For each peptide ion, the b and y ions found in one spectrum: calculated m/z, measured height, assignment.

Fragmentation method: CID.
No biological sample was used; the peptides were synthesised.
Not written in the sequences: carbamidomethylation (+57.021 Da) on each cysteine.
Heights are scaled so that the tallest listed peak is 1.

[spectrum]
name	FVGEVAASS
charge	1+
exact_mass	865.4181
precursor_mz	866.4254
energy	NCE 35
m/z (Th), intensity, Ion
433.208, 0.05, b4
434.225, 0.05, y5
532.277, 0.23, b5
563.267, 0.02, y6
603.314, 0.31, b6
620.289, 0.06, y7
674.351, 1.00, b7
719.357, 0.02, y8
761.383, 0.62, b8

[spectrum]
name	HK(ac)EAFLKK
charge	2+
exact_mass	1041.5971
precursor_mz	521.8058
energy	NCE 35
m/z (Th), intensity, Ion
147.113, 0.02, y1
275.208, 0.08, y2
308.172, 0.35, b2
388.292, 0.09, y3
437.214, 0.07, b3
448.753, 0.03, b7(2+)
453.276, 0.18, y7(2+)
508.251, 0.07, b4
535.360, 0.03, y4
606.397, 0.13, y5
655.320, 0.28, b5
735.440, 0.43, y6
768.404, 1.00, b6
896.499, 0.58, b7
905.545, 0.28, y7

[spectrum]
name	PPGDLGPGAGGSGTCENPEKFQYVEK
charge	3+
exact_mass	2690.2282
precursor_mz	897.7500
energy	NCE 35
m/z (Th), intensity, Ion
269.647, 0.10, y4(2+)
276.155, 0.10, y2
367.161, 0.52, b4
375.224, 0.12, y3
407.211, 0.01, y6(2+)
471.258, 0.14, y7(2+)
480.245, 0.25, b5
535.779, 0.02, y8(2+)
537.267, 0.20, b6
538.287, 0.41, y4
584.306, 0.70, y9(2+)
634.320, 0.04, b7
666.346, 0.31, y5
691.341, 0.16, b8
762.378, 0.52, b9
785.864, 0.14, y12(2+)
813.414, 0.74, y6
819.400, 0.15, b10
836.388, 0.06, y13(2+)
876.421, 0.25, b11
908.415, 0.06, y15(2+)
936.925, 0.06, y16(2+)
939.918, 0.02, b20(2+)
941.509, 0.30, y7
963.453, 0.17, b12
965.436, 0.38, y17(2+)
1000.955, 0.14, y18(2+)
1013.452, 0.22, b21(2+)
1020.474, 0.12, b13
1029.465, 0.12, y19(2+)
1070.552, 0.16, y8
1077.481, 0.91, b22(2+)
1106.502, 0.78, y21(2+)
1121.522, 0.20, b14
1159.013, 0.16, b23(2+)
1163.044, 1.00, y22(2+)
1167.604, 0.96, y9
1208.547, 0.10, b24(2+)
1220.558, 0.05, y23(2+)
1249.069, 0.16, y24(2+)
1273.069, 0.56, b25(2+)
1281.647, 0.42, y10
1297.595, 0.20, y25(2+)
1410.690, 0.49, y11
1524.638, 0.69, b17
1570.721, 0.06, y12
1728.790, 0.02, y14
1750.734, 0.15, b19
1878.829, 0.01, b20

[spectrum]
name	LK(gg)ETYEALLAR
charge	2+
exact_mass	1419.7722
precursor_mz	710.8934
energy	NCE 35
m/z (Th), intensity, Ion
246.156, 0.06, y2
272.184, 0.01, y5(2+)
356.229, 0.19, b2
359.240, 0.14, y3
472.324, 0.11, y4
485.272, 0.22, b3
543.361, 0.17, y5
586.320, 0.07, b4
654.351, 0.44, y10(2+)
672.404, 0.21, y6
749.383, 0.08, b5
835.467, 0.22, y7
878.425, 0.07, b6
936.515, 0.42, y8
949.463, 0.05, b7
1062.547, 0.12, b8
1065.557, 1.00, y9
1175.631, 0.09, b9
1246.668, 0.05, b10

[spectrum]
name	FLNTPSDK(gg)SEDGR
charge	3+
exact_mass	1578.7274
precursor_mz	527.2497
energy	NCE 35
m/z (Th), intensity, Ion
175.119, 0.01, y1
232.140, 0.09, y2
261.160, 0.27, b2
347.167, 0.07, y3
375.203, 0.06, b3
403.194, 0.09, y6(2+)
460.707, 0.04, y7(2+)
476.250, 0.20, b4
504.223, 0.03, y8(2+)
509.254, 0.12, b8(2+)
552.770, 0.50, b9(2+)
563.242, 0.13, y5
603.273, 0.30, y10(2+)
617.291, 0.03, b10(2+)
660.335, 1.00, b6
674.804, 0.06, b11(2+)
703.315, 0.02, b12(2+)
716.837, 0.14, y12(2+)
775.362, 0.03, b7
805.380, 0.02, y6
1104.532, 0.04, b9

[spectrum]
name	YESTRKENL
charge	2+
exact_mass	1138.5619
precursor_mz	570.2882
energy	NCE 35
m/z (Th), intensity, Ion
246.145, 0.08, y2
293.113, 0.37, b2
375.187, 0.04, y3
380.145, 0.06, b3
383.198, 0.02, b6(2+)
424.235, 1.00, y7(2+)
447.719, 0.16, b7(2+)
488.757, 0.18, y8(2+)
503.282, 0.08, y4
504.741, 0.69, b8(2+)
637.294, 0.10, b5
659.383, 0.07, y5
760.431, 0.10, y6
765.389, 0.27, b6
847.463, 0.74, y7
894.432, 0.21, b7
976.506, 0.05, y8

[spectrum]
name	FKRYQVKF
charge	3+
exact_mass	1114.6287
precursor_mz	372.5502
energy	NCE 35
m/z (Th), intensity, Ion
166.086, 0.15, y1
276.171, 0.04, b2
294.181, 0.05, y2
342.689, 0.02, y5(2+)
362.200, 0.01, b5(2+)
393.250, 0.02, y3
411.735, 0.05, b6(2+)
420.740, 0.23, y6(2+)
475.782, 0.29, b7(2+)
484.787, 1.00, y7(2+)
723.394, 0.02, b5
822.462, 0.05, b6

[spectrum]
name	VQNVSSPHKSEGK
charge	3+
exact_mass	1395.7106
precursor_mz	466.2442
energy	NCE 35
m/z (Th), intensity, Ion
204.134, 0.03, y2
210.608, 0.04, y4(2+)
228.134, 0.10, b2
342.177, 0.02, b3
391.711, 0.01, y7(2+)
420.209, 0.05, y4
435.227, 0.01, y8(2+)
441.246, 0.02, b4
478.743, 0.10, y9(2+)
528.278, 0.06, b5
532.778, 0.03, b10(2+)
548.304, 0.02, y5
585.299, 1.00, y11(2+)
597.299, 0.10, b11(2+)
649.328, 0.11, y12(2+)

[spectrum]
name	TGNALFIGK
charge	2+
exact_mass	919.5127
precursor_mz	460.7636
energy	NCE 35
m/z (Th), intensity, Ion
147.113, 0.05, y1
159.076, 0.22, b2
204.134, 0.67, y2
232.647, 0.04, y4(2+)
273.119, 0.24, b3
317.218, 0.42, y3
344.156, 0.46, b4
381.729, 0.26, y7(2+)
410.240, 0.02, y8(2+)
464.287, 0.15, y4
577.371, 1.00, y5
604.309, 0.13, b6
648.408, 0.77, y6
717.393, 0.20, b7
762.451, 0.77, y7
774.414, 0.03, b8
819.472, 0.14, y8

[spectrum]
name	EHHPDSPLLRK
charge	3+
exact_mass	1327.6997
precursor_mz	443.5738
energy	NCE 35
m/z (Th), intensity, Ion
267.109, 0.17, b2
313.721, 0.12, y5(2+)
357.237, 1.00, y6(2+)
400.670, 0.08, b7(2+)
404.168, 0.21, b3
416.298, 0.12, y3
463.277, 0.58, y8(2+)
529.382, 0.04, y4
531.806, 0.71, y9(2+)
600.336, 0.04, y10(2+)
616.247, 0.12, b5
626.435, 0.04, y5
713.467, 0.04, y6